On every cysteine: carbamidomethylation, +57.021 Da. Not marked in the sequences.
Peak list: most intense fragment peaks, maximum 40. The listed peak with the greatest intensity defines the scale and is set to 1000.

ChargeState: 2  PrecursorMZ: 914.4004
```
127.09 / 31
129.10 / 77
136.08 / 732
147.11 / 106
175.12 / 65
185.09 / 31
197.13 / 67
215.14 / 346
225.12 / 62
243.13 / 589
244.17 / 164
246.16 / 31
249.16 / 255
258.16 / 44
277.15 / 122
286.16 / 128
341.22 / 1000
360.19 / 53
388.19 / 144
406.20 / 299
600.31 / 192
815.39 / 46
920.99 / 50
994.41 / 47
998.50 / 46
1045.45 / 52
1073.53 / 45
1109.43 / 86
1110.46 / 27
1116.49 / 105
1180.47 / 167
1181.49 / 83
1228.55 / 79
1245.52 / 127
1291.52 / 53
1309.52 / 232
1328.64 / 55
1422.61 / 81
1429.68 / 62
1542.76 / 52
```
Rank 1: ELYIEADDFM(ox)EDPPK
Confidence in the match: very high, 99%
Next best: none in contention
Modified residues: oxidation on M10; Elemental formula: C81H118N16O30S; Calculated mass: 1826.7920 Da; Share of listed intensity explained: 79%; Species: Myxococcus xanthus
What each peak is:
341.22	y3
136.08	Imm-Y
243.13	b2
215.14	a2
406.20	b3
249.16	LY-CO internal
1309.52	y11
1180.47	y10
244.17	y2
388.19	b3-H2O
1245.52	y11-CH4SO
277.15	LY internal
147.11	y1
1116.49	y10-CH4SO
1422.61	y12
129.10	y1-H2O
225.12	b2-H2O
1291.52	y11-H2O
994.41	y8
815.39	y7-CH4SO

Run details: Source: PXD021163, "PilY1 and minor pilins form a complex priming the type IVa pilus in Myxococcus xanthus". Sample from Myxococcus xanthus DK 1622. Enzyme: trypsin. The experiment used Q Exactive as its mass spectrometer.